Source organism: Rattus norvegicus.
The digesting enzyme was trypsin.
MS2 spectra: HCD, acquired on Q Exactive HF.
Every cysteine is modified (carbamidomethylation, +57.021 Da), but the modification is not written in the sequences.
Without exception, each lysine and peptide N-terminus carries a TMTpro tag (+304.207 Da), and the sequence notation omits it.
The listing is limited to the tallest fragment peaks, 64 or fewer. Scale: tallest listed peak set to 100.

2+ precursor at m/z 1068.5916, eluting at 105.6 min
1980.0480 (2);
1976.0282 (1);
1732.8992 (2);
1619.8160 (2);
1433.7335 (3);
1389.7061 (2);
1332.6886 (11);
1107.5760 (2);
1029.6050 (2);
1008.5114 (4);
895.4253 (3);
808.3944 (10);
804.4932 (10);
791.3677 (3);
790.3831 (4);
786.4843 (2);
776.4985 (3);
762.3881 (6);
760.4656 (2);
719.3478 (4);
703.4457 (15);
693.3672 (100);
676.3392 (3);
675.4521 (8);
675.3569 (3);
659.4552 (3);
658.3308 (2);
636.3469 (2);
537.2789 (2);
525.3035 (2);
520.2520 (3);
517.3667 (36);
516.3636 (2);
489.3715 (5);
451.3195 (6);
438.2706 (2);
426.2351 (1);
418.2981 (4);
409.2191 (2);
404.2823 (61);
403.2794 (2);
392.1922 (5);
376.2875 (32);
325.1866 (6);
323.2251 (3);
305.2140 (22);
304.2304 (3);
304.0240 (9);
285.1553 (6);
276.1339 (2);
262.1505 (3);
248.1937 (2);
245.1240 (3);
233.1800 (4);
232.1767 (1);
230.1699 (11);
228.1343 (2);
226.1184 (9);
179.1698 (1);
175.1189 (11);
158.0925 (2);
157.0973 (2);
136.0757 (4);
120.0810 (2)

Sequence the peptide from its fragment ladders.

The precursor sits at m/z 1068.5916 with charge 2+, so the neutral mass is 2135.169 Da.

Series: y; read from: C-terminus; start: water plus a proton (19.018):
y1 175.1189: +156.1011 = R
y2 262.1505: +87.0316 = S
y3 409.2191: +147.0686 = F
y4 537.2789: +128.0598 = Q
y5 636.3469: +99.0680 = V
y6 693.3672: +57.0203 = G
y7 808.3944: +115.0272 = a gap consistent with D
y8 895.4253: +87.0309 = S
y9 1008.5114: +113.0861 = L/I
y10 1107.5760: +99.0646 = V
y12 1332.6886: +225.1126 = a gap (could be P + Q, in either order)
y13 1433.7335: +101.0449 = T
y14 1619.8160: +186.0825 = W
y15 1732.8992: +113.0832 = L/I
Gap from the last y ion to MH+: 403.28 = V with the terminal +304.21

b ions: N-terminus first, starting mass one proton (1.007):
b1 404.2823: +403.2750 = V with the terminal +304.21
b2 517.3667: +113.0844 = L/I
b3 703.4457: +186.0790 = W
b4 804.4932: +101.0475 = T
b6 1029.6050: +225.1118 = a gap (could be P + Q, in either order)

What the steps support is VLWT<gap 225.1118>VLS<gap 115.0272>GVQFSR; they leave the rest open. L is written for L/I.

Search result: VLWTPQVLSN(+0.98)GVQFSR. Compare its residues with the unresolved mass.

- PQ: calculated 225.111, observed 225.1118
- N(+0.98): calculated 115.027, observed 115.0272
Calculated mass 2135.170 Da; observed 2135.169 Da.

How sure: 0.99
Annotation: 693.3672 y6; 404.2823 b1; 517.3667 b2; 376.2875 a1; 305.2140 intact tag; 703.4457 b3; 1332.6886 y12; 175.1189 y1; 808.3944 y7; 804.4932 b4; 226.1184 PQ internal; 675.4521 a3; 285.1553 GVQ internal; 325.1866 PQV internal; 392.1922 y3-NH3; 489.3715 a2; 1008.5114 y9; 790.3831 y7-H2O; 245.1240 y2-NH3; 520.2520 y4-NH3; 895.4253 y8; 676.3392 y6-NH3; 262.1505 y2; 791.3677 y7-NH3; 675.3569 y6-H2O; 776.4985 a4; 1433.7335 y13; 120.0810 immonium F; 158.0925 y1-NH3; 1619.8160 y14; 228.1343 QV internal; 786.4843 b4-H2O; 1732.8992 y15; 1107.5760 y10; 157.0973 GV internal; 525.3035 PQVLS internal; 658.3308 y12-NH3++; 636.3469 y5; 276.1339 QF internal; 409.2191 y3; 1029.6050 b6; 438.2706 PQVL internal; 537.2789 y4; 426.2351 TPQV internal